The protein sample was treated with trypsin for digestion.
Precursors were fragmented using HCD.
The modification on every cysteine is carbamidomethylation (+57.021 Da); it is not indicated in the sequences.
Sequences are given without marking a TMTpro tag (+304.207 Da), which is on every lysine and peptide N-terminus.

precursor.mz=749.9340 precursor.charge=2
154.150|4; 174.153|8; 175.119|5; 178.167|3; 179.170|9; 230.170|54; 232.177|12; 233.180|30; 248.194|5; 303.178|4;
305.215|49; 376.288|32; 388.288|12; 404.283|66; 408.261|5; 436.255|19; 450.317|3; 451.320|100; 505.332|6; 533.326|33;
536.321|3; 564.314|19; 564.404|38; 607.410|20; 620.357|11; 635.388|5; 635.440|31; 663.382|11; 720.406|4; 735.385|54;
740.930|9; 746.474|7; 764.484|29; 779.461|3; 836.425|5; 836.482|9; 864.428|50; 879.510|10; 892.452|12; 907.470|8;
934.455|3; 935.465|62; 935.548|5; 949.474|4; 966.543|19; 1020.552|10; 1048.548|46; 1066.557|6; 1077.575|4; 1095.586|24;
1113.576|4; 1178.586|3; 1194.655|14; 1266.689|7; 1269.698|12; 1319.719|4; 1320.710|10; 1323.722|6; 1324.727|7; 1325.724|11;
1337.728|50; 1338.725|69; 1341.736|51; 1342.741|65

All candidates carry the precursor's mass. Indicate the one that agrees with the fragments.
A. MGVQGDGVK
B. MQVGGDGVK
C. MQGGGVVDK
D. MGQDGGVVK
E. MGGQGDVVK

Answer: B
Matching the b and y ions to the spectrum gives 8 for A, 12 for B, 7 for C, 4 for D and 6 for E.

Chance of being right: 0.99
Ions assigned:
305.22 intact tag
408.26 a(1)
436.26 b(1)
451.32 y(1)
536.32 a(2)
564.31 b(2)
607.41 y(3)
635.39 a(3)
663.38 b(3)
720.41 b(4)
740.93 precursor-H2O++
779.46 y(5)
836.48 y(6)
892.45 b(6)
935.55 y(7)
949.47 b(7)
1020.55 a(8)
1048.55 b(8)